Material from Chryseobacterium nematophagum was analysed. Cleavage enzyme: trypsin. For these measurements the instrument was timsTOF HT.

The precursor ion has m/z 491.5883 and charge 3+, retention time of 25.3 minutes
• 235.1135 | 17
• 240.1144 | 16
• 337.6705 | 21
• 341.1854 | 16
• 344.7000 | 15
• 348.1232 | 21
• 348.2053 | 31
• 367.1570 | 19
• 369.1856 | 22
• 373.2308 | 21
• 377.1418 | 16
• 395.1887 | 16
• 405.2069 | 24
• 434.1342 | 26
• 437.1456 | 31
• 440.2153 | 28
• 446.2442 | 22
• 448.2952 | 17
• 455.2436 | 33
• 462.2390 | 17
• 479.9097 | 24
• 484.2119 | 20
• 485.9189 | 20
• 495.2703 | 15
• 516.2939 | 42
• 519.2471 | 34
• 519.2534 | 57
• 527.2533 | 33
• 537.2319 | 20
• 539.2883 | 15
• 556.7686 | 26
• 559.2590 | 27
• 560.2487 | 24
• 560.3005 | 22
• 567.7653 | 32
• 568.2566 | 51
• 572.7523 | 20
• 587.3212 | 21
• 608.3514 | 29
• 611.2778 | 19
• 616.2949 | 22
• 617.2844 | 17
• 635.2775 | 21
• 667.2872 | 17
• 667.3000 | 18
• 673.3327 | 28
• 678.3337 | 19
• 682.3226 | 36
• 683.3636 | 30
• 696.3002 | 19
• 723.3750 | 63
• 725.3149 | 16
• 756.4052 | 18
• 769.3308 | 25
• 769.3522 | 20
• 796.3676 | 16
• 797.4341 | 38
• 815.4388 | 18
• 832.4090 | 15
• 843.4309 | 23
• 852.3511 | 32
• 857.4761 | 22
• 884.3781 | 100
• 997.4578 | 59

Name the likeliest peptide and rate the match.
- KLPHLDSYNETR 0.99

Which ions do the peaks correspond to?
- int LPH, 348.2053
- y3, 405.2069
- parent-NH3³⁺, 485.9189
- y4, 519.2534
- y9-NH3²⁺, 559.2590
- y9²⁺, 567.7653
- y10²⁺, 616.2949
- y5, 682.3226
- y6, 769.3522
- y7, 884.3781
- y8, 997.4578

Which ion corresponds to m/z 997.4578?
For m/z 997.4578, the assignment is y8: the last 8 residues (LDSYNETR), charge 1+.

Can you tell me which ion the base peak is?
That's y7 at m/z 884.3781, in other words the last 7 residues (DSYNETR), charge 1+.